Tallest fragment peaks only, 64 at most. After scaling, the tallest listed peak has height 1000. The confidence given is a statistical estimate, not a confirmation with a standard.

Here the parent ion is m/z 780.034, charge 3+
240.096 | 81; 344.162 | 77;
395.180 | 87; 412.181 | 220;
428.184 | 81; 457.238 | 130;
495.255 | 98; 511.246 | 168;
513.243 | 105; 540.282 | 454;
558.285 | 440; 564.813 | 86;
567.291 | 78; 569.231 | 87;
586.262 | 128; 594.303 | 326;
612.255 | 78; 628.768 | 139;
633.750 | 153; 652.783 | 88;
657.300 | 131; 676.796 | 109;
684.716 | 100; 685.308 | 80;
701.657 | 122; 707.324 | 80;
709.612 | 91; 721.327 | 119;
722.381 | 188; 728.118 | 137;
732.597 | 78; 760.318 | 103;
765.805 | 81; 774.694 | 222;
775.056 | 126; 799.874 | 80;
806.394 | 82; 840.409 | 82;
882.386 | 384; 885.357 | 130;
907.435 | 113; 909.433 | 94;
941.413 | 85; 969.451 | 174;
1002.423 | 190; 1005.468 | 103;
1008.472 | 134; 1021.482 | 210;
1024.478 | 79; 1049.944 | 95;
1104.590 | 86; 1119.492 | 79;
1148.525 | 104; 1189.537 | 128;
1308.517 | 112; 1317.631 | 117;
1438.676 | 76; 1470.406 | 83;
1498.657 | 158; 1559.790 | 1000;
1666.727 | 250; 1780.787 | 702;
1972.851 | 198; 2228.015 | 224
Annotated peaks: 412.181 is int PGQE, 428.184 is int QNQG, 457.238 is b(4), 511.246 is y(9)++, 540.282 is b(5)-H2O, 558.285 is b(5), 594.303 is y(5), 676.796 is y(12)-NH3++, 685.308 is y(12)++, 840.409 is b(8), 882.386 is y(16)-NH3++, 907.435 is y(8), 941.413 is y(17)++, 969.451 is b(9), 1005.468 is y(18)++, 1008.472 is b(10)-H2O, 1021.482 is y(9), 1189.537 is b(11), 1317.631 is b(12), 1498.657 is y(13), 1666.727 is y(15)-NH3, 1780.787 is y(16)
Proposed peptides: {"LSQQTPGQEGYQNQGQGFQSR": "fairly confident, 90%"}
Elemental formula: C97H148N32O36 | Calculated mass: 2337.0734 Da | Bonds covered: 9 of 20 | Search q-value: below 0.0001 | Protein's organism: Homo sapiens

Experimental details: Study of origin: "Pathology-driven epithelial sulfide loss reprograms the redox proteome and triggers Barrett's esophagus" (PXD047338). The material is from Homo sapiens. Conditions of this sample: material: esophageal biopsy. Proteolysis was carried out with trypsin. Analysis was carried out on timsTOF Pro 2.